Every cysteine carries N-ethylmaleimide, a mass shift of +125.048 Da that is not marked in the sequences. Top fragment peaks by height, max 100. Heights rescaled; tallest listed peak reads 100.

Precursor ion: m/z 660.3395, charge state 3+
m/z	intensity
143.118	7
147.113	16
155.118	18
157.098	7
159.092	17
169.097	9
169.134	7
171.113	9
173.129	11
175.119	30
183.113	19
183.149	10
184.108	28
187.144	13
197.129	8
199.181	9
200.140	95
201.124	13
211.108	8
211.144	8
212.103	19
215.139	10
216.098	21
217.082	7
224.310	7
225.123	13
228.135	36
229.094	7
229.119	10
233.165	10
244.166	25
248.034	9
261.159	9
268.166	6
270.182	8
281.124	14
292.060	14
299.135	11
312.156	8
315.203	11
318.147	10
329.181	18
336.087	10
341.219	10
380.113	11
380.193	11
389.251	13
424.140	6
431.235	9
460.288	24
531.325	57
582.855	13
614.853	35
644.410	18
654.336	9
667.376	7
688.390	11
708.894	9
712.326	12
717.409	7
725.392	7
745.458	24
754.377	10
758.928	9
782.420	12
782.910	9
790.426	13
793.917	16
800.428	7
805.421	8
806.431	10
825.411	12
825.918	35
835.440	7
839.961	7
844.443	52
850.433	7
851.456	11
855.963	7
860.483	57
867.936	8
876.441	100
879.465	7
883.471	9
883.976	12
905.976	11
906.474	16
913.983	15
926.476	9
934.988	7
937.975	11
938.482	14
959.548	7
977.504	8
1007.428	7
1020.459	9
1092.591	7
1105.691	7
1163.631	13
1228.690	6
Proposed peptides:
1) NLTSDRM[+15.9949]WVDTLAALTR [confident, 99%]
Modified residues: oxidation on M7 | Molecular formula: C84H139N25O28S | Precursor error: +1.2 ppm | Share of listed intensity explained: 43% | Precursor neutral mass: 1977.997 Da
Fragment matches:
  159.09 immonium W
  175.12 y1
  200.14 a2
  211.11 b2-NH3
  228.14 b2
  312.16 b3-NH3
  329.18 b3
  389.25 y3
  460.29 y4
  531.33 y5
  644.41 y6
  654.34 prec-H2O^3
  745.46 y7
  793.92 y14-CH4SO^2
  825.92 y14^2
  844.44 y15-CH4SO^2
  860.48 y8
  867.94 y15-NH3^2
  876.44 y15^2
  959.55 y9
  1020.46 b8

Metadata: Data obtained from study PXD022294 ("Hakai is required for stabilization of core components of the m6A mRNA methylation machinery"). This sample is of Drosophila melanogaster origin. S2R+ cells depleted by dsRNA over 6 days, MG132 for 6 h before RIPA lysis; SILAC heavy/light lysates mixed 1:1, in-gel trypsin digestion, C18 StageTips; LC-MS/MS on Q Exactive Plus, MaxQuant quantification. Sample details: strain: S2R+; material: cells; genotype: control knockdown (lacZ dsRNA). Protease: trypsin. Run on Q Exactive Plus, fragmented with HCD.